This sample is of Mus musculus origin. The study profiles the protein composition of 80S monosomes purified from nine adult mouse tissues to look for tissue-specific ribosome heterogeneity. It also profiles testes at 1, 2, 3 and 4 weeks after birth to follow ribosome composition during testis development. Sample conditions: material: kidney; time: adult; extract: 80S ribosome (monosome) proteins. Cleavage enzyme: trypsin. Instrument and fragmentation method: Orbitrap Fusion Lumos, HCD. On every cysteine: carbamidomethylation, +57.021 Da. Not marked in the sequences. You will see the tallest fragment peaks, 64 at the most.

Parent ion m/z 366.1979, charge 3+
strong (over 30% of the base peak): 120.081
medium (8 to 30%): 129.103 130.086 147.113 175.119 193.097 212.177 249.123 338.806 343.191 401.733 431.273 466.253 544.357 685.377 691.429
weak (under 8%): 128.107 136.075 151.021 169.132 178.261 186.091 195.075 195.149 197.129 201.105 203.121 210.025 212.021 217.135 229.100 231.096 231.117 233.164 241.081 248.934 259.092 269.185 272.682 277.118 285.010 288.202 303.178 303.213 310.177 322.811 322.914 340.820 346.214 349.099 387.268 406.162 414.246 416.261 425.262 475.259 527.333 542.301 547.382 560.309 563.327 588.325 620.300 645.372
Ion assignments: immonium F = 120.081 | y1-H2O = 129.103 | y1-NH3 = 130.086 | y1 = 147.113 | int EE-CO = 231.096 | int EE-H2O = 241.081 | a2 = 249.123 | int EE = 259.092 | y4²⁺ = 272.682 | b2 = 277.118 | y2 = 303.213 | y5²⁺ = 346.214 | y6-H2O²⁺ = 401.733 | b3 = 406.162 | y3-NH3 = 414.246 | y3 = 431.273 | y7-H2O²⁺ = 466.253 | y7²⁺ = 475.259 | y4-NH3 = 527.333 | y4 = 544.357 | y5 = 691.429
Interpretation: FEEFLQRK
Confidence: 0.99
Not ruled out: none close
Modified residues: none
Chemical formula: C51H77N13O14
Monoisotopic mass: 1095.5713 Da
Precursor mass error: +0.5 ppm
Matched intensity: 54%
Source protein: 2-oxoglutarate dehydrogenase complex component E1 (Ogdh, Q60597)
Position in protein: 264-271
Precursor neutral mass: 1095.572 Da
Order taken from the database: none